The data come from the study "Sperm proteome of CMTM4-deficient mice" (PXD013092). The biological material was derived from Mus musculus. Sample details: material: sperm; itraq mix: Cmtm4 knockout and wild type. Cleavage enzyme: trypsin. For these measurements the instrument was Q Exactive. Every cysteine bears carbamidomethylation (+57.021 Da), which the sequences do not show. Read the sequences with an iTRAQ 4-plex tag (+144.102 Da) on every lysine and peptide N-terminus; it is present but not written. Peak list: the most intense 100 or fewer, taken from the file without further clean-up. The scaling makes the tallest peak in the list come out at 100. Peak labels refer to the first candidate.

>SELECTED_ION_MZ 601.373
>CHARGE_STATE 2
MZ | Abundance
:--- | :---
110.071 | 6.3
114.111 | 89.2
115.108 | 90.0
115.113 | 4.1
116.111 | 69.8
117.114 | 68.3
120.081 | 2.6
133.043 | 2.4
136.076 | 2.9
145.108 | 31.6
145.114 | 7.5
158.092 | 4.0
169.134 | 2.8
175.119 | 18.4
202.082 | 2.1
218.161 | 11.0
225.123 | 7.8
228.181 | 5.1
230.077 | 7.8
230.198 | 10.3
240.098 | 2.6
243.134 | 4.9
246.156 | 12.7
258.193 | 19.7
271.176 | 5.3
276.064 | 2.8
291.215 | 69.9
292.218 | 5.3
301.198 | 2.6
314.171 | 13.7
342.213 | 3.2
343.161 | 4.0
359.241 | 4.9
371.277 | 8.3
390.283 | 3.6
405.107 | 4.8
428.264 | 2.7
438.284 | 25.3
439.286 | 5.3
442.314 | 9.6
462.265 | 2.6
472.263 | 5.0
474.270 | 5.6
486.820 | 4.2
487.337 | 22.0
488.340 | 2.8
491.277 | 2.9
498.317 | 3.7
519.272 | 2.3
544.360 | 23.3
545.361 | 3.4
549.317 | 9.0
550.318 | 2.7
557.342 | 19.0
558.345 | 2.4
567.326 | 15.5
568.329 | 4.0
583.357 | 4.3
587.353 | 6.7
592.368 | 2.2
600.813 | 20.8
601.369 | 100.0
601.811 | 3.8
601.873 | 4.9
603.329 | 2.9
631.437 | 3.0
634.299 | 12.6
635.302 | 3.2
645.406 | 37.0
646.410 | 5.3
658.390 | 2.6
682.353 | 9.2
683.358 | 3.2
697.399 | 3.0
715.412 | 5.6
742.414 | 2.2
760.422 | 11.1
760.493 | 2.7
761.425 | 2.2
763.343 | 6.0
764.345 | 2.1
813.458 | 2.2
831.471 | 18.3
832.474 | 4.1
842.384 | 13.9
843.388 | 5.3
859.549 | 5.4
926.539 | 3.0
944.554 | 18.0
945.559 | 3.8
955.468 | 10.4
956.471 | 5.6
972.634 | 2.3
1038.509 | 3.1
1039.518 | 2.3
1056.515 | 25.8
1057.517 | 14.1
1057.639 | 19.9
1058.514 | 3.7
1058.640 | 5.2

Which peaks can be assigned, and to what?
y1 +K 291.22
y2 +V 390.28
y3 +P 487.34
y4 +G 544.36
y5 +T 645.41
y7 +AD 831.47
y8 +L 944.55
b1 +L 258.19
b2 +L 371.28
b3 +A 442.31
b4 +D 557.34
b5 +T 658.39
b6 +G 715.41
y7-18 813.46
y8-18 926.54
b6-18 697.40
a1 230.20
parent-18(2+) 592.37
intact tag 145.11
tag reporter 114.11
tag reporter 115.11
tag reporter 115.11
tag reporter 116.11
tag reporter 117.11
y1+i 292.22
y3+i 488.34
y4+i 545.36
b4+i 558.35
y5+i 646.41
y7+i 832.47
y8+i 945.56

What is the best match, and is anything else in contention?
1) LLADTGPVK, 99%

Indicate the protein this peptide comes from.
Cilia- and flagella-associated protein 52 (Cfap52, Q5F201), residues 238 to 246.

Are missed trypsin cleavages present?
No.